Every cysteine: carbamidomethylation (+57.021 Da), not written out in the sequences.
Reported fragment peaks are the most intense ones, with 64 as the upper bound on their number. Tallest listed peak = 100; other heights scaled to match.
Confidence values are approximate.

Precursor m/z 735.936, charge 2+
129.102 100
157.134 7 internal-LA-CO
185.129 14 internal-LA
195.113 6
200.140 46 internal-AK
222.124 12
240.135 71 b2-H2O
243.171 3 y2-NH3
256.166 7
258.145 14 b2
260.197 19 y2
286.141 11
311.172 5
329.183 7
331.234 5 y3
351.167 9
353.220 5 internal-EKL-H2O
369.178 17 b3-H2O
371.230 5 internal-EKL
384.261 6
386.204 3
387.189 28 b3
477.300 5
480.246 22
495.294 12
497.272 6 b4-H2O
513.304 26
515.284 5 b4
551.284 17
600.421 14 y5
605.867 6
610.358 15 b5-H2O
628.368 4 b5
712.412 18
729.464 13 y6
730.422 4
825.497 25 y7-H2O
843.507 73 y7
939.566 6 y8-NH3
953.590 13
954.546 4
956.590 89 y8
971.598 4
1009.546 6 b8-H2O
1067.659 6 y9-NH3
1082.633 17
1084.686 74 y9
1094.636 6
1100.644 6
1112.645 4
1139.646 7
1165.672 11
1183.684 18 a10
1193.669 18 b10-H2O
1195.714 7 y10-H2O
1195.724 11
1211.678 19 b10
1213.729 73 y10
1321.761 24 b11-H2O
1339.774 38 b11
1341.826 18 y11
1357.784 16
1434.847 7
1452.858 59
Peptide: EKEKLNERLAKL 0.99
Mods: none; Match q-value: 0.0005; Measured neutral mass: 1469.857 Da; Residues whose order the peaks leave open: R8-L9

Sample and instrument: The sample was sourced from Caenorhabditis elegans. Conditions of this sample: strain: syp-4::ha(ie29); gfp::cosa-1(meIs8); genotype: HA-tagged SYP-4, GFP-tagged COSA-1; material: meiotic nuclei from germline; time: young adult (48 hours after L1); medium: peptone-enriched nematode growth medium with E. coli OP50; treatment: bait: anti-HA antibody (SYP-4::HA); extract: anti-HA immunoprecipitation, in-gel digestion. Proteins were subjected to digestion with chymotrypsin.